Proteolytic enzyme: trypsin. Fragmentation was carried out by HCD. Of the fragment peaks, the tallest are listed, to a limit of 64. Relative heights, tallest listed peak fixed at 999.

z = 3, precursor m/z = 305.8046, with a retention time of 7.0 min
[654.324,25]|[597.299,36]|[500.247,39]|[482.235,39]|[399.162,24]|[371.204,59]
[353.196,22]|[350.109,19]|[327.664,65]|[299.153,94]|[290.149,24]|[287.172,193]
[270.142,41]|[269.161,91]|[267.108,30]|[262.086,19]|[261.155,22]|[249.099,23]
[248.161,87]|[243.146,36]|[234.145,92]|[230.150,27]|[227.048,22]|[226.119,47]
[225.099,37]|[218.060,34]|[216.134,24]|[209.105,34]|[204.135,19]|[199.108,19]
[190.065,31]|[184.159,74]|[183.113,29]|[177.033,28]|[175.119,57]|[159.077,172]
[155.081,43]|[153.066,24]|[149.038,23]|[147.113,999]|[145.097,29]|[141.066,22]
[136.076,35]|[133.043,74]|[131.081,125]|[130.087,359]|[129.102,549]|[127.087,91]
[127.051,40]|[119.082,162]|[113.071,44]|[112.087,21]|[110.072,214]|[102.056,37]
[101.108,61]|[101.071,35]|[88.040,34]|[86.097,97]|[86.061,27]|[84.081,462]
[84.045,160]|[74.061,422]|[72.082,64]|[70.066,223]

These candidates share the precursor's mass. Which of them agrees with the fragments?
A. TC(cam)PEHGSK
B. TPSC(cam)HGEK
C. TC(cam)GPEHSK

C (TC(cam)GPEHSK). Ion types: b and y; matched: 6 for A, 3 for B and 10 for C.

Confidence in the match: 99%
Annotated peaks:
147.11  y1
74.06  y1 2+
234.15  y2
371.20  y3
500.25  y4
597.30  y5
299.15  y5 2+
654.32  y6
327.66  y6 2+
262.09  b2
129.10  y1-H2O
130.09  y1-NH3
216.13  y2-H2O
353.20  y3-H2O
482.24  y4-H2O
290.15  y5-H2O 2+
399.16  y7-NH3 2+
127.09  int GP-CO
155.08  int GP
190.07  int C(cam)G-CO
218.06  int C(cam)G
225.10  int HS
249.10  int EH-H2O
267.11  int EH
70.07  Imm-P
84.05  Imm-E-H2O
84.08  Imm-K-NH3
101.11  Imm-K
102.06  Imm-E
110.07  Imm-H
133.04  Imm-C(cam)